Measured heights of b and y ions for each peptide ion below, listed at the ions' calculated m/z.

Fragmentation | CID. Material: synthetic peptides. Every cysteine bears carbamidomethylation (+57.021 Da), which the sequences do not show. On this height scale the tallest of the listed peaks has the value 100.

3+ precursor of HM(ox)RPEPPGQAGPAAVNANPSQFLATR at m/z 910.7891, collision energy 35
peak 276.167 6 [y2]
peak 304.182 1 [y5^2+]
peak 347.204 9 [y3]
peak 368.211 2 [y6^2+]
peak 411.727 2 [y7^2+]
peak 441.203 5 [b3]
peak 459.716 3 [b8^2+]
peak 460.288 9 [y4]
peak 517.275 3 [y9^2+]
peak 523.745 5 [b9^2+]
peak 538.255 3 [b4]
peak 559.264 12 [b10^2+]
peak 587.775 12 [b11^2+]
peak 607.356 12 [y5]
peak 609.815 2 [y11^2+]
peak 636.301 7 [b12^2+]
peak 659.349 6 [y12^2+]
peak 667.298 36 [b5]
peak 671.820 44 [b13^2+]
peak 694.868 8 [y13^2+]
peak 707.338 88 [b14^2+]
peak 730.386 2 [y14^2+]
peak 735.415 17 [y6]
peak 756.872 90 [b15^2+]
peak 764.351 12 [b6]
peak 778.913 26 [y15^2+]
peak 807.423 17 [y16^2+]
peak 813.894 52 [b16^2+]
peak 822.447 17 [y7]
peak 842.942 9 [y17^2+]
peak 849.412 89 [b17^2+]
peak 861.404 10 [b7]
peak 918.425 2 [b8]
peak 919.500 100 [y8]
peak 935.482 4 [y19^2+]
peak 954.960 6 [b19^2+]
peak 984.008 9 [y20^2+]
peak 998.476 5 [b20^2+]
peak 1032.535 80 [y21^2+]
peak 1033.542 81 [y9]
peak 1046.484 11 [b9]
peak 1062.506 12 [b21^2+]
peak 1097.056 4 [y22^2+]
peak 1104.580 45 [y10]
peak 1117.521 19 [b10]
peak 1136.040 13 [b22^2+]
peak 1145.582 17 [y23^2+]
peak 1174.542 22 [b11]
peak 1192.582 29 [b23^2+]
peak 1218.623 77 [y11]
peak 1223.633 16 [y24^2+]
peak 1228.100 11 [b24^2+]
peak 1271.595 3 [b12]
peak 1278.624 6 [b25^2+]
peak 1297.151 9 [y25^2+]
peak 1317.691 35 [y12]
peak 1342.632 4 [b13]
peak 1388.728 16 [y13]
peak 1413.669 5 [b14]
peak 1459.765 1 [y14]
peak 1512.738 1 [b15]
peak 1556.818 5 [y15]
peak 1613.839 3 [y16]
peak 1684.877 1 [y17]

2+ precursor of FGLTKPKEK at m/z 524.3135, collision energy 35
peak 205.097 21 [b2]
peak 276.155 8 [y2]
peak 318.181 8 [b3]
peak 365.727 4 [y6^2+]
peak 386.739 4 [b7^2+]
peak 404.250 8 [y3]
peak 419.229 21 [b4]
peak 422.269 29 [y7^2+]
peak 450.779 58 [y8^2+]
peak 501.303 100 [y4]
peak 547.324 8 [b5]
peak 629.398 29 [y5]
peak 644.377 8 [b6]
peak 730.446 54 [y6]
peak 772.472 21 [b7]
peak 843.530 8 [y7]
peak 900.551 12 [y8]
peak 901.514 42 [b8]

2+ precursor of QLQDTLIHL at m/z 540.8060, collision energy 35
peak 242.150 16 [b2]
peak 269.161 70 [y2]
peak 370.208 8 [b3]
peak 382.245 64 [y3]
peak 420.235 30 [y7^2+]
peak 475.259 94 [b8^2+]
peak 476.777 10 [y8^2+]
peak 485.235 10 [b4]
peak 495.329 100 [y4]
peak 586.283 4 [b5]
peak 596.377 52 [y5]
peak 699.367 6 [b6]
peak 711.404 82 [y6]
peak 812.451 10 [b7]
peak 839.462 46 [y7]
peak 949.510 6 [b8]